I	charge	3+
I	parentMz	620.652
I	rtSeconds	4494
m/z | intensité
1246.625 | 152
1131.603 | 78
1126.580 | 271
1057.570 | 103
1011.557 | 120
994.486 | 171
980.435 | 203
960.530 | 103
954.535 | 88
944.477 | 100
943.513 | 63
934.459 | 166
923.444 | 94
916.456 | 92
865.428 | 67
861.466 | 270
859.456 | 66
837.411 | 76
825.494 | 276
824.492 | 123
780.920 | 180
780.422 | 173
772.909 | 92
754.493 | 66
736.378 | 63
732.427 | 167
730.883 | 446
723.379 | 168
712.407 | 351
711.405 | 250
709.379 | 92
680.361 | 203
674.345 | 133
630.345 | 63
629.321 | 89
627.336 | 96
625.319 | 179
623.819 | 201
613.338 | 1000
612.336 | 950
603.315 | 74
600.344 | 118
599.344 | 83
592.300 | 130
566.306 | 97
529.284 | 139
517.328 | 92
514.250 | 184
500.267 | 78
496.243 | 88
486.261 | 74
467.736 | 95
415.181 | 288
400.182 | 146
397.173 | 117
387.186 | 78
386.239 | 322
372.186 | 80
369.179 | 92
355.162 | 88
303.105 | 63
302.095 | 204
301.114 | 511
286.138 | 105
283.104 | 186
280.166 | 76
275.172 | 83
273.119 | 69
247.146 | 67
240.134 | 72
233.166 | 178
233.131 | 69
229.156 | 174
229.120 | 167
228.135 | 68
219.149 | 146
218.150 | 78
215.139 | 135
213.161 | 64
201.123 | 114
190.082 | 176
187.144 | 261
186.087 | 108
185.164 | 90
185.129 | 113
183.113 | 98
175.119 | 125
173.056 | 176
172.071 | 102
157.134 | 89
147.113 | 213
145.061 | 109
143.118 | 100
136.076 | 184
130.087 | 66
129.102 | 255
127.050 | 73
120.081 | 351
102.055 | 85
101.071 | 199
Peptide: N[Deamidated]GQVTLDGNVESELKQK
P(correct): 98%
Other candidates: nothing close
Calculated monoisotopic mass: 1858.9272 Da
Matched intensity: 32%
Backbone bonds with an ion: 11 of 16
Neutral mass: 1858.934 Da
Peak identities: 101.071 imm Q; 102.055 imm E; 129.102 y1-H2O; 130.087 y1-NH3; 145.061 a2; 147.113 y1; 173.056 b2; 273.119 a3; 275.172 y2; 283.104 b3-H2O; 286.138 int(LDG); 301.114 b3; 372.186 a4; 386.239 y3-NH3; 387.186 int(TLDG); 400.182 b4; 529.284 y9-NH3++; 566.306 y10++; 623.819 y11++; 680.361 y12++; 730.883 y13++; 732.427 y6; 780.422 y14++; 780.920 y14++ isotope; 861.466 y7; 943.513 y8-NH3; 960.530 y8; 1131.603 y10; 1246.625 y11

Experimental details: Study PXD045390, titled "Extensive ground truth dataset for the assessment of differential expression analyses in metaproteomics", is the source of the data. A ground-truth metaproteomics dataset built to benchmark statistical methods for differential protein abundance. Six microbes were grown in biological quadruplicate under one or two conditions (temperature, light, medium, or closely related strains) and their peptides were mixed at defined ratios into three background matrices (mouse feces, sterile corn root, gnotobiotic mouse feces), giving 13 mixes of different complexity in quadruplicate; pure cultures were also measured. The enzyme used for digestion was trypsin. Acquired on Orbitrap Exploris 480 with HCD.